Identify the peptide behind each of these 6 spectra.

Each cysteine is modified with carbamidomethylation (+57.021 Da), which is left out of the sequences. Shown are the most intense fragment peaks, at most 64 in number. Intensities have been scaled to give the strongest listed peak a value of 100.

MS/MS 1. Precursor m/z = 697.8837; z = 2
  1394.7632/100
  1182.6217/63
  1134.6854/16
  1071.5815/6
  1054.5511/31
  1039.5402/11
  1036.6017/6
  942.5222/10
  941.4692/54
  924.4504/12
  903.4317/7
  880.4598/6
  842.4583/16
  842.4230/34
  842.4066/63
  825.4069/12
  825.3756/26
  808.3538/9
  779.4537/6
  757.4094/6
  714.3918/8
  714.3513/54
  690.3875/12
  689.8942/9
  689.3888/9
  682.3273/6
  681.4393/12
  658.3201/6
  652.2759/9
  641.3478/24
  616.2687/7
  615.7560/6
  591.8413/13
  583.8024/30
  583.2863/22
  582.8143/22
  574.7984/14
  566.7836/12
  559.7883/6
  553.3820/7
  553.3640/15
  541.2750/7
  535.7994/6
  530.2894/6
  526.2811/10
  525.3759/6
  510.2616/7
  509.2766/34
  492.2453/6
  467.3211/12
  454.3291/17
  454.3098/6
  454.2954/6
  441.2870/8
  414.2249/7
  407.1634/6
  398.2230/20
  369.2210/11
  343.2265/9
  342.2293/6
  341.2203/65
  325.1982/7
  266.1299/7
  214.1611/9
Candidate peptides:
* LVQLVQGMQHNK | 99%
Molecular formula: C60H103N19O17S | Mass error: +2.0 ppm | Precursor neutral mass: 1393.753 Da | Order not fixed by the main ion series: G7-M8, H10-K12
Fragment matches:
  1394.7632/100 <parent>
  1182.6217/63 <y10>
  1134.6854/16 <unknown>
  1071.5815/6 <unknown>
  1054.5511/31 <y9>
  1039.5402/11 <unknown>
  1036.6017/6 <unknown>
  942.5222/10 <unknown>
  941.4692/54 <y8>
  924.4504/12 <y8-NH3>
  903.4317/7 <unknown>
  880.4598/6 <unknown>
  842.4583/16 <unknown>
  842.4230/34 <unknown>
  842.4066/63 <y7>
  825.4069/12 <unknown>
  825.3756/26 <y7-NH3>
  808.3538/9 <unknown>
  779.4537/6 <unknown>
  757.4094/6 <unknown>
  714.3918/8 <unknown>
  714.3513/54 <y6>
  690.3875/12 <unknown>
  689.8942/9 <parent-NH3²⁺ 13C>
  689.3888/9 <parent-NH3²⁺>
  682.3273/6 <unknown>
  681.4393/12 <b6>
  658.3201/6 <unknown>
  652.2759/9 <unknown>
  641.3478/24 <y11²⁺>
  616.2687/7 <unknown>
  615.7560/6 <unknown>
  591.8413/13 <unknown>
  583.8024/30 <unknown>
  583.2863/22 <y10-NH3²⁺>
  582.8143/22 <unknown>
  574.7984/14 <unknown>
  566.7836/12 <unknown>
  559.7883/6 <unknown>
  553.3820/7 <unknown>
  553.3640/15 <b5>
  541.2750/7 <unknown>
  535.7994/6 <unknown>
  530.2894/6 <unknown>
  526.2811/10 <y4>
  525.3759/6 <unknown>
  510.2616/7 <unknown>
  509.2766/34 <unknown>
  492.2453/6 <unknown>
  467.3211/12 <unknown>
  454.3291/17 <unknown>
  454.3098/6 <unknown>
  454.2954/6 <b4>
  441.2870/8 <unknown>
  414.2249/7 <unknown>
  407.1634/6 <unknown>
  398.2230/20 <y3>
  369.2210/11 <unknown>
  343.2265/9 <unknown>
  342.2293/6 <unknown>
  341.2203/65 <b3>
  325.1982/7 <unknown>
  266.1299/7 <unknown>
  214.1611/9 <unknown>

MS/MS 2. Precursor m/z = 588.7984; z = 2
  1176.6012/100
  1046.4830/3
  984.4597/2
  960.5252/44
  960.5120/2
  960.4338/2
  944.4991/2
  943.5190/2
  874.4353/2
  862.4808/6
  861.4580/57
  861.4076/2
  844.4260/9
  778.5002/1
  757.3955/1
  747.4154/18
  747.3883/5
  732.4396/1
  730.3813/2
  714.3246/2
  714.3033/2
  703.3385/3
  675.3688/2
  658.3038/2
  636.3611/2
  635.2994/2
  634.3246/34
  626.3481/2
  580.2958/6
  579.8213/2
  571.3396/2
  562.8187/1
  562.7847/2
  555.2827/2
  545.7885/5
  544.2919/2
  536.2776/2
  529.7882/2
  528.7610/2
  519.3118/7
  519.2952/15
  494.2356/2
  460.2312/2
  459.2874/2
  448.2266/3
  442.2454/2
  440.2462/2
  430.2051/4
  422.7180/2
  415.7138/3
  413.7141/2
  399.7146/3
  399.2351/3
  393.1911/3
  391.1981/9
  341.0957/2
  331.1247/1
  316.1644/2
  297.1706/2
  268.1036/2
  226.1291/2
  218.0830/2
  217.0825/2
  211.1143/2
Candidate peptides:
* SEVNIDKSER | 99%
Molecular formula: C47H81N15O20 | Mass error: +3.4 ppm | Precursor neutral mass: 1175.582 Da | Order not fixed by the main ion series: S1-E2, S8-R10
Fragment matches:
  1176.6012/100 <parent>
  1046.4830/3 <unknown>
  984.4597/2 <b9-H2O>
  960.5252/44 <unknown>
  960.5120/2 <y8>
  960.4338/2 <unknown>
  944.4991/2 <unknown>
  943.5190/2 <unknown>
  874.4353/2 <unknown>
  862.4808/6 <unknown>
  861.4580/57 <y7>
  861.4076/2 <unknown>
  844.4260/9 <y7-NH3>
  778.5002/1 <unknown>
  757.3955/1 <unknown>
  747.4154/18 <unknown>
  747.3883/5 <y6>
  732.4396/1 <unknown>
  730.3813/2 <y6-NH3>
  714.3246/2 <unknown>
  714.3033/2 <unknown>
  703.3385/3 <unknown>
  675.3688/2 <unknown>
  658.3038/2 <b6>
  636.3611/2 <unknown>
  635.2994/2 <unknown>
  634.3246/34 <y5>
  626.3481/2 <unknown>
  580.2958/6 <parent-NH3²⁺>
  579.8213/2 <unknown>
  571.3396/2 <unknown>
  562.8187/1 <unknown>
  562.7847/2 <unknown>
  555.2827/2 <unknown>
  545.7885/5 <unknown>
  544.2919/2 <unknown>
  536.2776/2 <y9-H2O²⁺>
  529.7882/2 <unknown>
  528.7610/2 <unknown>
  519.3118/7 <unknown>
  519.2952/15 <y4>
  494.2356/2 <unknown>
  460.2312/2 <unknown>
  459.2874/2 <unknown>
  448.2266/3 <unknown>
  442.2454/2 <unknown>
  440.2462/2 <unknown>
  430.2051/4 <unknown>
  422.7180/2 <y7-NH3²⁺>
  415.7138/3 <unknown>
  413.7141/2 <unknown>
  399.7146/3 <unknown>
  399.2351/3 <unknown>
  393.1911/3 <unknown>
  391.1981/9 <y3>
  341.0957/2 <unknown>
  331.1247/1 <unknown>
  316.1644/2 <unknown>
  297.1706/2 <unknown>
  268.1036/2 <unknown>
  226.1291/2 <unknown>
  218.0830/2 <unknown>
  217.0825/2 <b2>
  211.1143/2 <unknown>

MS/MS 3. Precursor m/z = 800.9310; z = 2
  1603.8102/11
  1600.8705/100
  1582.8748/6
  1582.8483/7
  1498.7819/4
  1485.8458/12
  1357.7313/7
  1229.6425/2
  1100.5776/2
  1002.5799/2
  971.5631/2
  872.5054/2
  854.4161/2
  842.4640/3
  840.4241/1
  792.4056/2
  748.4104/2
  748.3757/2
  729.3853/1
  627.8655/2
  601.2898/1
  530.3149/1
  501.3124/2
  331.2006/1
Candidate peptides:
* DKKEEVIEEVASPK | 90%
Molecular formula: C69H117N17O26 | Mass error: +7.4 ppm | Precursor neutral mass: 1599.847 Da | Order not fixed by the main ion series: V10-A11, S12-K14
Fragment matches:
  1603.8102/11 <unknown>
  1600.8705/100 <unknown>
  1582.8748/6 <unknown>
  1582.8483/7 <unknown>
  1498.7819/4 <unknown>
  1485.8458/12 <y13>
  1357.7313/7 <y12>
  1229.6425/2 <y11>
  1100.5776/2 <y10>
  1002.5799/2 <unknown>
  971.5631/2 <y9>
  872.5054/2 <unknown>
  854.4161/2 <unknown>
  842.4640/3 <b7>
  840.4241/1 <unknown>
  792.4056/2 <parent-NH3²⁺>
  748.4104/2 <unknown>
  748.3757/2 <unknown>
  729.3853/1 <b6>
  627.8655/2 <unknown>
  601.2898/1 <unknown>
  530.3149/1 <unknown>
  501.3124/2 <y5>
  331.2006/1 <y3>

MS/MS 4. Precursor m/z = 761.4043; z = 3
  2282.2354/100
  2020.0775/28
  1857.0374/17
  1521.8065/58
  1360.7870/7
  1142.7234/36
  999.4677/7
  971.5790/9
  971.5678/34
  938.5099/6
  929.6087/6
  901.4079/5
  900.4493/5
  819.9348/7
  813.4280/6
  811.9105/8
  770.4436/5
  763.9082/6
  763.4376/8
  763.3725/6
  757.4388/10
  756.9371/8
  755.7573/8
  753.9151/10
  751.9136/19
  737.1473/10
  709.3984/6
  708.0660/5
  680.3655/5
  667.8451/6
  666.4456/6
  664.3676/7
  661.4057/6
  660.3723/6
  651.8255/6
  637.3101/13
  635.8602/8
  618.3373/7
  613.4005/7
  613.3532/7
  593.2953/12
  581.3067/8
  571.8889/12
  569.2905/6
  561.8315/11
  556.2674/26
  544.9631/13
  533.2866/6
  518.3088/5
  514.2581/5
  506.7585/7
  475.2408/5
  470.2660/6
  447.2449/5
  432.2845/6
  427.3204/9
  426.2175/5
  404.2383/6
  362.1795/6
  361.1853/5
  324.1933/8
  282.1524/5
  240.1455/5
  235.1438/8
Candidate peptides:
* YVYSKEEILGEPLTKEEVR | 90%
Molecular formula: C103H164N24O34 | Mass error: +3.0 ppm | Precursor neutral mass: 2281.191 Da | Order not fixed by the main ion series: Y1-V2, S4-E6, E7-I8, L9-E11, P12-L13, K15-R19
Fragment matches:
  2282.2354/100 <unknown>
  2020.0775/28 <y17>
  1857.0374/17 <y16>
  1521.8065/58 <b13>
  1360.7870/7 <unknown>
  1142.7234/36 <unknown>
  999.4677/7 <unknown>
  971.5790/9 <unknown>
  971.5678/34 <y8>
  938.5099/6 <unknown>
  929.6087/6 <unknown>
  901.4079/5 <unknown>
  900.4493/5 <unknown>
  819.9348/7 <unknown>
  813.4280/6 <unknown>
  811.9105/8 <unknown>
  770.4436/5 <unknown>
  763.9082/6 <unknown>
  763.4376/8 <unknown>
  763.3725/6 <unknown>
  757.4388/10 <y13²⁺ 13C>
  756.9371/8 <y13²⁺>
  755.7573/8 <unknown>
  753.9151/10 <unknown>
  751.9136/19 <unknown>
  737.1473/10 <unknown>
  709.3984/6 <unknown>
  708.0660/5 <unknown>
  680.3655/5 <unknown>
  667.8451/6 <unknown>
  666.4456/6 <unknown>
  664.3676/7 <unknown>
  661.4057/6 <unknown>
  660.3723/6 <y5>
  651.8255/6 <unknown>
  637.3101/13 <unknown>
  635.8602/8 <y11²⁺>
  618.3373/7 <unknown>
  613.4005/7 <unknown>
  613.3532/7 <unknown>
  593.2953/12 <unknown>
  581.3067/8 <unknown>
  571.8889/12 <unknown>
  569.2905/6 <unknown>
  561.8315/11 <unknown>
  556.2674/26 <unknown>
  544.9631/13 <unknown>
  533.2866/6 <unknown>
  518.3088/5 <unknown>
  514.2581/5 <y4-H2O>
  506.7585/7 <b8²⁺>
  475.2408/5 <unknown>
  470.2660/6 <unknown>
  447.2449/5 <unknown>
  432.2845/6 <unknown>
  427.3204/9 <unknown>
  426.2175/5 <unknown>
  404.2383/6 <unknown>
  362.1795/6 <unknown>
  361.1853/5 <unknown>
  324.1933/8 <unknown>
  282.1524/5 <unknown>
  240.1455/5 <unknown>
  235.1438/8 <a2>

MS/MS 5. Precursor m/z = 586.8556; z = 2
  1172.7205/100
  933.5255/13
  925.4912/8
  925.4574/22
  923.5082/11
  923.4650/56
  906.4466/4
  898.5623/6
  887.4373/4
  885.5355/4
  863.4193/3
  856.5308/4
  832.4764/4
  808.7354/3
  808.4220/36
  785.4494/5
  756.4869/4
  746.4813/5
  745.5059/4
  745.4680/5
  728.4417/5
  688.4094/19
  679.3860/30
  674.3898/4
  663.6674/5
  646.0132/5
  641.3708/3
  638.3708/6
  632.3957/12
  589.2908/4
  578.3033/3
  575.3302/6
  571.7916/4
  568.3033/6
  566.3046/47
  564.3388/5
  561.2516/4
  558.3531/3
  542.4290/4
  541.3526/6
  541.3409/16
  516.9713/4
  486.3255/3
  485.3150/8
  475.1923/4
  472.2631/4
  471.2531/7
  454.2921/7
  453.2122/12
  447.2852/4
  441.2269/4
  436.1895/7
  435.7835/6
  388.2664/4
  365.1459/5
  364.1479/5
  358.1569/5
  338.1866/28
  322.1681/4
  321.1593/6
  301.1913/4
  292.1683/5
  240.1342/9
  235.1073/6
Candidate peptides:
* GIEKLFPIQK | 90%
Molecular formula: C56H93N13O14 | Mass error: +0.1 ppm | Precursor neutral mass: 1171.697 Da | Order not fixed by the main ion series: I2-K4, P7-I8, Q9-K10
Fragment matches:
  1172.7205/100 <parent>
  933.5255/13 <unknown>
  925.4912/8 <unknown>
  925.4574/22 <unknown>
  923.5082/11 <unknown>
  923.4650/56 <unknown>
  906.4466/4 <unknown>
  898.5623/6 <b8>
  887.4373/4 <unknown>
  885.5355/4 <unknown>
  863.4193/3 <unknown>
  856.5308/4 <y7-NH3>
  832.4764/4 <unknown>
  808.7354/3 <unknown>
  808.4220/36 <unknown>
  785.4494/5 <unknown>
  756.4869/4 <unknown>
  746.4813/5 <unknown>
  745.5059/4 <unknown>
  745.4680/5 <y6>
  728.4417/5 <y6-NH3>
  688.4094/19 <b6>
  679.3860/30 <unknown>
  674.3898/4 <unknown>
  663.6674/5 <unknown>
  646.0132/5 <unknown>
  641.3708/3 <unknown>
  638.3708/6 <unknown>
  632.3957/12 <unknown>
  589.2908/4 <unknown>
  578.3033/3 <unknown>
  575.3302/6 <unknown>
  571.7916/4 <unknown>
  568.3033/6 <unknown>
  566.3046/47 <unknown>
  564.3388/5 <unknown>
  561.2516/4 <unknown>
  558.3531/3 <y9²⁺>
  542.4290/4 <unknown>
  541.3526/6 <unknown>
  541.3409/16 <b5>
  516.9713/4 <unknown>
  486.3255/3 <unknown>
  485.3150/8 <y4>
  475.1923/4 <unknown>
  472.2631/4 <unknown>
  471.2531/7 <unknown>
  454.2921/7 <unknown>
  453.2122/12 <unknown>
  447.2852/4 <unknown>
  441.2269/4 <unknown>
  436.1895/7 <unknown>
  435.7835/6 <unknown>
  388.2664/4 <unknown>
  365.1459/5 <unknown>
  364.1479/5 <unknown>
  358.1569/5 <unknown>
  338.1866/28 <unknown>
  322.1681/4 <unknown>
  321.1593/6 <unknown>
  301.1913/4 <unknown>
  292.1683/5 <unknown>
  240.1342/9 <unknown>
  235.1073/6 <unknown>

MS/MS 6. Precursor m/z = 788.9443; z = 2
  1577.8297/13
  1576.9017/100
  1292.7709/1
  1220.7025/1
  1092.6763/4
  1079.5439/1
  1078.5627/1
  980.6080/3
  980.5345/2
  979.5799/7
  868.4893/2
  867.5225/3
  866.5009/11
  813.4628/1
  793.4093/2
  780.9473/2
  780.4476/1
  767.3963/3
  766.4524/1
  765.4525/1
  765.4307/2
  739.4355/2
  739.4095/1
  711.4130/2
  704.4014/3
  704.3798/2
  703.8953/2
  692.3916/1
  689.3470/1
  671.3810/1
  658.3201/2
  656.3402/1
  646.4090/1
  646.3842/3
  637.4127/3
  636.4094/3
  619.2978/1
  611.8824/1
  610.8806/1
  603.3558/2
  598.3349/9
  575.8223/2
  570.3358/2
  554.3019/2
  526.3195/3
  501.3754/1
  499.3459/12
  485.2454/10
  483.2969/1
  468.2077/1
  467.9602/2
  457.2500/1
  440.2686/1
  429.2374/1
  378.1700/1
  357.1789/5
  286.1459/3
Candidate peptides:
* VADAQIITEHPVKR | 90%
Molecular formula: C69H117N21O21 | Mass error: +0.5 ppm | Precursor neutral mass: 1575.874 Da | Order not fixed by the main ion series: P11-R14
Fragment matches:
  1577.8297/13 <unknown>
  1576.9017/100 <parent>
  1292.7709/1 <unknown>
  1220.7025/1 <y10>
  1092.6763/4 <y9>
  1079.5439/1 <unknown>
  1078.5627/1 <b10>
  980.6080/3 <unknown>
  980.5345/2 <unknown>
  979.5799/7 <y8>
  868.4893/2 <unknown>
  867.5225/3 <unknown>
  866.5009/11 <y7>
  813.4628/1 <unknown>
  793.4093/2 <unknown>
  780.9473/2 <parent-NH3²⁺ 13C>
  780.4476/1 <parent-NH3²⁺>
  767.3963/3 <unknown>
  766.4524/1 <unknown>
  765.4525/1 <unknown>
  765.4307/2 <y6>
  739.4355/2 <unknown>
  739.4095/1 <y13²⁺>
  711.4130/2 <b7>
  704.4014/3 <y12²⁺ 13C>
  704.3798/2 <unknown>
  703.8953/2 <y12²⁺>
  692.3916/1 <unknown>
  689.3470/1 <unknown>
  671.3810/1 <unknown>
  658.3201/2 <unknown>
  656.3402/1 <unknown>
  646.4090/1 <unknown>
  646.3842/3 <y11²⁺>
  637.4127/3 <unknown>
  636.4094/3 <y5>
  619.2978/1 <unknown>
  611.8824/1 <unknown>
  610.8806/1 <unknown>
  603.3558/2 <unknown>
  598.3349/9 <b6>
  575.8223/2 <unknown>
  570.3358/2 <unknown>
  554.3019/2 <unknown>
  526.3195/3 <unknown>
  501.3754/1 <unknown>
  499.3459/12 <y4>
  485.2454/10 <b5>
  483.2969/1 <unknown>
  468.2077/1 <b5-NH3>
  467.9602/2 <unknown>
  457.2500/1 <unknown>
  440.2686/1 <unknown>
  429.2374/1 <unknown>
  378.1700/1 <unknown>
  357.1789/5 <b4>
  286.1459/3 <b3>

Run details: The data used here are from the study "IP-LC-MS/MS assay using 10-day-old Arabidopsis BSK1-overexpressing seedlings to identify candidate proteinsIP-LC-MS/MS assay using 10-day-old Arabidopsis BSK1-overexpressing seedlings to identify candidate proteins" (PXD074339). In terms of species, the sample is from Arabidopsis thaliana. The sample: material: seedlings; time: 10 days; extract: anti-GFP immunoprecipitation. Digestion protease: trypsin. Fragmentation by CID; spectra measured on timsTOF Pro.